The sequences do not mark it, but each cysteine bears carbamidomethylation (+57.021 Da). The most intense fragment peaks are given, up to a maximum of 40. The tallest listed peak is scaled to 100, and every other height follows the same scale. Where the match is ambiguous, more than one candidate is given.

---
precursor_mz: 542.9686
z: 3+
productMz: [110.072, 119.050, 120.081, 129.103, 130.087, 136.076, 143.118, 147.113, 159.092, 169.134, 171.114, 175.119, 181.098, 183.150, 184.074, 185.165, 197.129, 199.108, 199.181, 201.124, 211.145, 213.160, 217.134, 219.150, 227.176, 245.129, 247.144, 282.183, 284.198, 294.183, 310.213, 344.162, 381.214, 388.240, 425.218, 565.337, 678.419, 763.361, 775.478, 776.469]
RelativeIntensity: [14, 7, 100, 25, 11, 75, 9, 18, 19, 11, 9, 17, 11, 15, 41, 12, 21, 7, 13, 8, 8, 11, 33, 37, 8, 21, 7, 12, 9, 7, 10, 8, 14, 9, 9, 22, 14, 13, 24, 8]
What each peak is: 120.081 is imm. F | 129.103 is y1-H2O | 130.087 is y1-NH3 | 136.076 is imm. Y | 147.113 is y1 | 169.134 is internal VP-CO | 171.114 is internal PT-CO | 181.098 is internal PT-H2O | 183.150 is internal PL-CO | 197.129 is internal VP | 199.108 is internal PT | 201.124 is internal LS | 211.145 is internal PL | 217.134 is internal PF-CO | 219.150 is a2 | 245.129 is internal PF | 247.144 is b2 | 282.183 is internal PLA | 294.183 is y2 | 381.214 is y3 | 388.240 is y7^2 | 565.337 is y5 | 678.419 is y6 | 775.478 is y7
Candidate: FVPFPTYPLALSFK, probability 0.99
PTMs: none
Mass error: -1.1 ppm
Matched intensity: 71%
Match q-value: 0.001
Protein's organism: Neurospora crassa
Stretches of unproven order: F1-V2, P3-Y7, A10-L11

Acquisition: The biological source of the sample is Neurospora crassa. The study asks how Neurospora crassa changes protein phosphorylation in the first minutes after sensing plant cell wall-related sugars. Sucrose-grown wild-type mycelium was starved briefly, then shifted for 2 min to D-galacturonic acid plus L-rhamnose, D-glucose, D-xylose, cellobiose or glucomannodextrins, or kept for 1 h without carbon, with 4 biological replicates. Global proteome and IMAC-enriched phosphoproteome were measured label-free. Protein digestion was performed with trypsin. Tandem mass spectra were obtained on Q Exactive.